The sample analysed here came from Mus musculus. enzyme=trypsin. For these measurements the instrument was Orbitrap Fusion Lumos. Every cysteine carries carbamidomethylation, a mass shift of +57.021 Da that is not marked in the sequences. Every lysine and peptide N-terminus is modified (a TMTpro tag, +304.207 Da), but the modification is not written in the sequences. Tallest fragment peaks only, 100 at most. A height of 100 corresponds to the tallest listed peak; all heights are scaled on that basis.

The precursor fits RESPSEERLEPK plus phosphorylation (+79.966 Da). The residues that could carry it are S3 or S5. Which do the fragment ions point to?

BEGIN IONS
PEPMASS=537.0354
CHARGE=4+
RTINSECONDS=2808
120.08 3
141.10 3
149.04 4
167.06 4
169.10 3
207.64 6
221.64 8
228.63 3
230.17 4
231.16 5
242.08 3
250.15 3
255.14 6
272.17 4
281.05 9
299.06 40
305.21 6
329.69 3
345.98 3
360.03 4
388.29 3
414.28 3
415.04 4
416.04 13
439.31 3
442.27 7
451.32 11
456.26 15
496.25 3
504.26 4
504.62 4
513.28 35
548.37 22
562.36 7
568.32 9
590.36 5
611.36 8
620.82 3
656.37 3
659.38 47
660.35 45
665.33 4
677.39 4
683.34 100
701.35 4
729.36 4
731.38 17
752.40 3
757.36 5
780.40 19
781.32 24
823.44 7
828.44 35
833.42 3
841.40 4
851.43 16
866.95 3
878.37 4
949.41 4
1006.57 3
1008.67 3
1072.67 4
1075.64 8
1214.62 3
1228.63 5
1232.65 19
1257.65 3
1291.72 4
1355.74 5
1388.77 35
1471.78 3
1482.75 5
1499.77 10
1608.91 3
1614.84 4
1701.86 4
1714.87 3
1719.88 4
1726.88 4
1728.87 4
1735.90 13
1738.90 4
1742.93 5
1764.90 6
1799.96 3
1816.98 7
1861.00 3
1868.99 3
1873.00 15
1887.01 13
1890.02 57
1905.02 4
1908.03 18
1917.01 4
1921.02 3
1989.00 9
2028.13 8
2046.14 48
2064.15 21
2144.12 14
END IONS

Site = S3; peptide = RES(ph)PSEERLEPK. Looking at b3 at 757.36, y8 at 1291.72 and y9 at 1388.77, the match is with S3, not with S5.

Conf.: firm, 98%
What each peak is:
ion	m/z
b1^2	231.16
intact tag	305.21
y1	451.32
y2	548.37
a2	562.36
b2	590.36
b3-H3PO4	659.38
a3	729.36
b3	757.36
y6	1075.64
b8-H3PO4	1257.65
y8	1291.72
y9	1388.77
b10-H3PO4	1499.77